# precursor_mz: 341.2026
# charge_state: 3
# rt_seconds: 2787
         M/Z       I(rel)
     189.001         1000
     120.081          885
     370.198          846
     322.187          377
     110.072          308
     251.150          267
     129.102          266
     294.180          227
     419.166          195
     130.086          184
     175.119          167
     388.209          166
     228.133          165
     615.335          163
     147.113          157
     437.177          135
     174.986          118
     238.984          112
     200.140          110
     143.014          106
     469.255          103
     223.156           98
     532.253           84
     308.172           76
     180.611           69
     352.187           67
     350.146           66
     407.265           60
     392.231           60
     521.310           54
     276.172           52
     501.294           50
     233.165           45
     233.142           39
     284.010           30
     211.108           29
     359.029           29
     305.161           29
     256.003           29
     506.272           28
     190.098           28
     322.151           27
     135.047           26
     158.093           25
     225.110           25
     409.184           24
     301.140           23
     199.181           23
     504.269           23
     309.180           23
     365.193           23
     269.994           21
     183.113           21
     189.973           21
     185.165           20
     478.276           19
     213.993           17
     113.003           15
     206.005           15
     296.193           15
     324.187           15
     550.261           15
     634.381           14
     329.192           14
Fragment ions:
147.113,y1
294.180,y2
407.265,y3
521.310,y4
251.150,b2
388.209,b3
501.294,b4
615.335,b5
308.172,b5^2
129.102,y1-H2O
130.086,y1-NH3
276.172,y2-H2O
233.142,b2-H2O
370.198,b3-H2O
223.156,a2
200.140,int. LN-CO
228.133,int. LN
365.193,int. HLN
478.276,int. LHLN
110.072,immonium H
120.081,immonium F
Best candidate: HLHLNIFK
Posterior probability: 99%
Modifications: none
Chemical formula: C49H76N14O10
Calculated mass: 1020.5869 Da
Intensity explained: 56%
Source protein: Cholinephosphotransferase 1 (CHPT1, Q8WUD6)
Residues: 376-383
Taxon: Homo sapiens
Order not fixed by the main ion series: H1-L2

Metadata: Sampled organism(s): Homo sapiens. The enzyme used for digestion was trypsin. The peptide ions were fragmented by HCD.